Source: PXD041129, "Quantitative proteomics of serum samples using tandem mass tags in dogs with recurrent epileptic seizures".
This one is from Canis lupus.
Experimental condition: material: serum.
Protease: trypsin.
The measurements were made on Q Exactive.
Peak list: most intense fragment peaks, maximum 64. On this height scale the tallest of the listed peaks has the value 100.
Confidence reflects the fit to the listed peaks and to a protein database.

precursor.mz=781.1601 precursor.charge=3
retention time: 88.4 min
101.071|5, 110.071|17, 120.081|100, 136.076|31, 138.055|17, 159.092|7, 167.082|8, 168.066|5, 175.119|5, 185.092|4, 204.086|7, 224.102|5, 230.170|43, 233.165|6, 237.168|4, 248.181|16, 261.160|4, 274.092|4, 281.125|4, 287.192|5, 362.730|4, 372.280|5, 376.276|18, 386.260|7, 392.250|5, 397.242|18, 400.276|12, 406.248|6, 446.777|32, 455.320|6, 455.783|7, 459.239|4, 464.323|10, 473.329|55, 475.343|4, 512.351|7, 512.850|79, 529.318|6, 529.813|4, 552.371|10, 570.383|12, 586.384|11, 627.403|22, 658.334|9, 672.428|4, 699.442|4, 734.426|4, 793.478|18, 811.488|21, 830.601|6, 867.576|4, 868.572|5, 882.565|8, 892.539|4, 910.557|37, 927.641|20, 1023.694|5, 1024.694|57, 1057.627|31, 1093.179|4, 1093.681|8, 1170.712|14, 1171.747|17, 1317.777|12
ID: (tmt)-GLLGGPSVFIFPPK(tmt)PK(tmt), 0.99
PTMs: a TMT 6/10/11-plex tag on the N-terminus, a TMT 6/10/11-plex tag on K14 and a TMT 6/10/11-plex tag on K16 | Elemental formula: C106[13C]12H188N21[15N]3O24 | Calculated mass: 2340.4542 Da | Precursor mass error: +1.8 ppm | Intensity explained: 69% | Bond coverage: 12 of 15 | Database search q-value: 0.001 | Neutral mass: 2340.458 Da
Ion assignments: y1 = 376.276, y2 = 473.329, y2++ = 237.168, y4 = 927.641, y4++ = 464.323, y5 = 1024.694, y5++ = 512.850, y6++ = 586.384, b1 = 287.192, b2 = 400.276, b4 = 570.383, b5 = 627.403, b7 = 811.488, b8 = 910.557, b9 = 1057.627, b10 = 1170.712, b11 = 1317.777, y2-H2O = 455.320, b4-H2O = 552.371, b7-H2O = 793.478, b8-H2O = 892.539, a2 = 372.280, a8 = 882.565, internal-PS-H2O = 167.082, internal-PS = 185.092, internal-FI-CO = 233.165, internal-FI = 261.160, internal-FPPK(tmt) = 699.442, imm. F = 120.081, tag ion = 230.170